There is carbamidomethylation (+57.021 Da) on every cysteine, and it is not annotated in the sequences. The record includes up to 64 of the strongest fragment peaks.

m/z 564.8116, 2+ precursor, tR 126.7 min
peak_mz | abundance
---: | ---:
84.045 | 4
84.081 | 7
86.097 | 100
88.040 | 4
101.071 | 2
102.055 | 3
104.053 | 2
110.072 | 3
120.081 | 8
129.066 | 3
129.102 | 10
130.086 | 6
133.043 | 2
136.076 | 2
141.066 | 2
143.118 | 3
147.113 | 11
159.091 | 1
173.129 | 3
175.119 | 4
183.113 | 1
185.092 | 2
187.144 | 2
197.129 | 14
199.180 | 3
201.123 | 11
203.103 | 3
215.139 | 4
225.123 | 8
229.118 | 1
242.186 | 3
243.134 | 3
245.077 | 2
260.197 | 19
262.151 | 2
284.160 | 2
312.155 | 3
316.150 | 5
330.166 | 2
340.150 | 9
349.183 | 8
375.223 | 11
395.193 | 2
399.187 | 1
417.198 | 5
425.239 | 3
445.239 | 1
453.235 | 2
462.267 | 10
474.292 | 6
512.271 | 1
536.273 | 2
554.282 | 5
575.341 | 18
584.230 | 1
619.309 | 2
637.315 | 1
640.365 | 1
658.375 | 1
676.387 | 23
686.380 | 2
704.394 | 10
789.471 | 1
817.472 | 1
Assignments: 147.11: y1 +K, 260.20: y2 +L, 375.22: y3 +D, 474.29: y4 +V, 575.34: y5 +T, 676.39: y6 +T, 789.47: y7 +L, 225.12: b2 +(pyro)-QL, 340.15: b3 +D, 453.24: b4 +L, 554.28: b5 +T, 129.10: y1-18, 130.09: y1-17, 242.19: y2-18, 658.38: y6-18, 536.27: b5-18, 637.32: b6-18, 84.05: a1, 197.13: a2, 312.16: a3, 425.24: a4, 173.13: internal-TV-28, 183.11: internal-TV-18, 185.09: internal-TT-18, 187.14: internal-LT-28, 201.12: internal-TV, 203.10: internal-TT, 215.14: internal-LT, 229.12: internal-LD, 316.15: internal-TVD, 330.17: internal-DLT, 417.20: internal-TTVD, 84.08: imm. K-17, 86.10: imm. L/I, 88.04: imm. D, 101.07: imm. Q
Peptide call: (pyro)-QLDLTTVDLK (confidence 99%)
Precursor error: +1.1 ppm
Matched intensity: 78%
Bonds covered: 8 of 9
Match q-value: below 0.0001
Protein: Mesencephalic astrocyte-derived neurotrophic factor (manf, A0A8C4GTK4)
Protein positions: 122-131
Protein's organism: Dicentrarchus labrax
Measured neutral mass: 1127.609 Da
Probable second peptide in the scan: GAGTDEACLIEILSSR, 3+, precursor 564.61. Ions: 129.07: b2, 175.12: y1, 262.15: y2, 349.18: y3, 462.27: y4, 704.39: y6, 817.47: y7

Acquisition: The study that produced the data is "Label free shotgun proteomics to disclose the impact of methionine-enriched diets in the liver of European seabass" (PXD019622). This sample is of Dicentrarchus labrax origin. Experimental condition: material: liver; time: 85 days of feeding. The protease here was trypsin. MS used: Q Exactive.